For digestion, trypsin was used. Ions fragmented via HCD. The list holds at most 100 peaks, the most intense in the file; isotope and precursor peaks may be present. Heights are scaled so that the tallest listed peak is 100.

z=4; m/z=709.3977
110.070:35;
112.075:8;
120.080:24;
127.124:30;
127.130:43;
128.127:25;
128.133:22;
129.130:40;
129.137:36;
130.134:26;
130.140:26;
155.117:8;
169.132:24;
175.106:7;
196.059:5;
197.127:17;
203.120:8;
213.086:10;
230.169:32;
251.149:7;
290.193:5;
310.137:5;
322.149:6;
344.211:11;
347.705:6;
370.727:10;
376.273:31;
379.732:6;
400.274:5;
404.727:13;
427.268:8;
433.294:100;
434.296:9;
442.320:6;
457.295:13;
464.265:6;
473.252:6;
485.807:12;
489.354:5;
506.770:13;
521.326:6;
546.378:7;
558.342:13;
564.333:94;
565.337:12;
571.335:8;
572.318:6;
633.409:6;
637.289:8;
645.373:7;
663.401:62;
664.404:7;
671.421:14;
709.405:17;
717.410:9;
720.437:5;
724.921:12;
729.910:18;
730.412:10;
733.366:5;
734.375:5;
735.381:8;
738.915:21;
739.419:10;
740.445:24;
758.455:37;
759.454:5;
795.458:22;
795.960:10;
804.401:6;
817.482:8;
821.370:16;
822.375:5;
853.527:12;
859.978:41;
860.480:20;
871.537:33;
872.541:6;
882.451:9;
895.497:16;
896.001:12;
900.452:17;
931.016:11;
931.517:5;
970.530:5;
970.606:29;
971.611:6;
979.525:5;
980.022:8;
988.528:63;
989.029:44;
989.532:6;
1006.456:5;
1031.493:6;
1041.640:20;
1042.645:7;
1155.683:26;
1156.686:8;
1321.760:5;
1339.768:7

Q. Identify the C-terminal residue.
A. The residue is lysine (K).

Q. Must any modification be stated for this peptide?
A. Yes, the peptide bears a TMT 6/10/11-plex tag on the N-terminus and a TMT 6/10/11-plex tag on K23.

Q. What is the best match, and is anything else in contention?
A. (+229.16)-NITLSLVANPSHLEAADPVVMGK(+229.16)
Match confidence: confident

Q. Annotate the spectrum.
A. 110.070 -> Imm-H; 127.124 -> reporter; 127.130 -> reporter; 128.127 -> reporter; 128.133 -> reporter; 129.130 -> reporter; 129.137 -> reporter; 130.134 -> reporter; 130.140 -> reporter; 169.132 -> internal PV-28; 197.127 -> internal PV; 213.086 -> internal DP; 230.169 -> intact tag; 251.149 -> internal HL; 322.149 -> internal PSH; 344.211 -> b(1); 376.273 -> y(1); 433.294 -> y(2); 434.296 -> y(2) iso1; 457.295 -> b(2); 558.342 -> b(3); 564.333 -> y(3); 565.337 -> y(3) iso1; 663.401 -> y(4); 664.404 -> y(4) iso1; 671.421 -> b(4); 729.910 -> b(12)-18^2; 730.412 -> b(12)-18^2 iso1; 738.915 -> b(12)^2; 739.419 -> b(12)^2 iso1; 740.445 -> b(5)-18; 758.455 -> b(5); 759.454 -> b(5) iso1; 795.458 -> b(13)^2; 795.960 -> b(13)^2 iso1; 853.527 -> b(6)-18; 859.978 -> b(14)^2; 860.480 -> b(14)^2 iso1; 871.537 -> b(6); 872.541 -> b(6) iso1; 895.497 -> b(15)^2; 896.001 -> b(15)^2 iso1; 931.016 -> b(16)^2; 931.517 -> b(16)^2 iso1; 970.606 -> b(7); 971.611 -> b(7) iso1; 979.525 -> b(17)-18^2; 980.022 -> b(17)-17^2; 988.528 -> b(17)^2; 989.029 -> b(17)^2 iso1; 989.532 -> b(17)^2 iso2; 1041.640 -> b(8); 1042.645 -> b(8) iso1; 1155.683 -> b(9); 1156.686 -> b(9) iso1; 1321.760 -> b(11)-18; 1339.768 -> b(11)

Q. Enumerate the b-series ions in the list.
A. b1, b2, b3, b4, b5, b6, b7, b8, b9, b11, b12, b13, b14, b15, b16 and b17.

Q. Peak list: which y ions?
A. y1, y2, y3 and y4.

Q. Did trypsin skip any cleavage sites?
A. No missed cleavages.